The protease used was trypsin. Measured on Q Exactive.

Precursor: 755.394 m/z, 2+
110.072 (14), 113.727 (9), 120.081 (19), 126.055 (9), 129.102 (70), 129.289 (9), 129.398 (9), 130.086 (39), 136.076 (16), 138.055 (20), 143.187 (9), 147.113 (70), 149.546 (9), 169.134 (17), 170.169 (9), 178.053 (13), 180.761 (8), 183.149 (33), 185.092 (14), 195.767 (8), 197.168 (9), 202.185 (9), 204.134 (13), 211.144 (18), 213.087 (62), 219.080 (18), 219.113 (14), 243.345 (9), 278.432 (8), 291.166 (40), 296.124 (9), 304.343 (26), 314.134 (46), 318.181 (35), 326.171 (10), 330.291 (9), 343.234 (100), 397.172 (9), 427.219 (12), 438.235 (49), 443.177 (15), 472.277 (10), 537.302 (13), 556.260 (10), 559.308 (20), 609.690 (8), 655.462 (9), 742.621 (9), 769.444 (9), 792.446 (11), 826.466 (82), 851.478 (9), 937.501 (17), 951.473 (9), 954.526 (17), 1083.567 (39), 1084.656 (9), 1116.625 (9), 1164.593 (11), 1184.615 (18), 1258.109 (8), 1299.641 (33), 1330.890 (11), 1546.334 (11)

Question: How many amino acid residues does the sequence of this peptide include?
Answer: 14 residues long.

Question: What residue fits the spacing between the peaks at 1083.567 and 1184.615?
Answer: Gap 101.048: threonine (T), residue mass 101.048.

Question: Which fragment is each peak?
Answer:
| m/z | ion |
|---|---|
| 147.113 | y1+ +K |
| 343.234 | y3+ +PV |
| 472.277 | y4+ +E |
| 559.308 | y5+ +S |
| 769.444 | y7+ +PI |
| 826.466 | y8+ +G |
| 954.526 | y9+ +Q |
| 1083.567 | y10+ +E |
| 1184.615 | y11+ +T |
| 1299.641 | y12+ +D |
| 211.144 | b2+ +LP |
| 326.171 | b3+ +D |
| 427.219 | b4+ +T |
| 556.260 | b5+ +E |
| 951.473 | b9+ |
| 129.102 | y1-H2O+ |
| 130.086 | y1-NH3+ |
| 937.501 | y9-NH3+ |
| 183.149 | a2+ |
| 185.092 | internal-PD-CO |
| 213.087 | internal-PD |
| 296.124 | internal-PDT-H2O |
| 314.134 | internal-PDT |
| 443.177 | internal-PDTE |

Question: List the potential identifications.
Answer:
1. LPDTEQGPISEPVK 0.99

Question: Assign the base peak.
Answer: Identity of m/z 343.234: y3+ - the last 3 residues (PVK), charge 1+.